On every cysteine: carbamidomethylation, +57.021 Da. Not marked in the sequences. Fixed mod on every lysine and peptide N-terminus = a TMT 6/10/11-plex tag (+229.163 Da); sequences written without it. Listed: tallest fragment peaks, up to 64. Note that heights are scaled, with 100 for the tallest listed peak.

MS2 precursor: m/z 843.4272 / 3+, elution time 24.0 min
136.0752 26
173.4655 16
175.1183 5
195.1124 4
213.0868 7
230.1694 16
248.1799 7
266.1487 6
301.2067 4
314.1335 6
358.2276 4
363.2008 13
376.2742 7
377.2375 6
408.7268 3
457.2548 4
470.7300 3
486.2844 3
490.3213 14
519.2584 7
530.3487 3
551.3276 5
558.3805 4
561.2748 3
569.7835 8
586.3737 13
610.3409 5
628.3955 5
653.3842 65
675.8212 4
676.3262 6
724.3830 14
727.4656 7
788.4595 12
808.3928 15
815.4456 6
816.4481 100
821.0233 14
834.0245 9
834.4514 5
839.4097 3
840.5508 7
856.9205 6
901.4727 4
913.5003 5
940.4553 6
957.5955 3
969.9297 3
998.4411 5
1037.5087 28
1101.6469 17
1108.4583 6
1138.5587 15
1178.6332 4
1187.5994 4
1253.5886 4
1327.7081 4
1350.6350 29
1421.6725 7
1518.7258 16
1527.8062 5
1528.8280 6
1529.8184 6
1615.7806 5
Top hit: FLYYPPPAPDTPTDNHANIR
Conf.: high
Mods: only the fixed ones
Molecular formula: C114[13C]4H171N28[15N]O33
Matched intensity: 69%
From protein: Fe2OG dioxygenase domain-containing protein (CTHT_0064990, G0SG45)
Location: 173-192
Protein's organism: Chaetomium thermophilum
Observed mass: 2527.260 Da
Identified fragments: 136.0752 -> Y immonium; 175.1183 -> y1; 195.1124 -> int. PP; 213.0868 -> int. PD; 230.1694 -> intact tag; 266.1487 -> int. PPA; 314.1335 -> int. PDT; 363.2008 -> int. PPPA; 377.2375 -> b1; 470.7300 -> y8++; 490.3213 -> b2; 519.2584 -> y9++; 569.7835 -> y10++; 610.3409 -> y5; 653.3842 -> b3; 675.8212 -> y12++; 676.3262 -> y12++ 13C; 724.3830 -> y6; 808.3928 -> y15++; 816.4481 -> b4; 839.4097 -> y7; 856.9205 -> y16++; 913.5003 -> b5; 940.4553 -> y8; 1037.5087 -> y9; 1138.5587 -> y10; 1178.6332 -> b8; 1253.5886 -> y11; 1350.6350 -> y12; 1421.6725 -> y13; 1518.7258 -> y14; 1615.7806 -> y15

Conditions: The sample was obtained from Thermochaetoides thermophila. Experimental condition: strain: CGMCC 3.17990; material: mycelium; medium: CCM medium; time: 3 days growth; temperature: 30, 50 and 55 °C mixed in one TMT set; fraction: 7. enzyme=trypsin. Measured on Q Exactive Plus (HCD).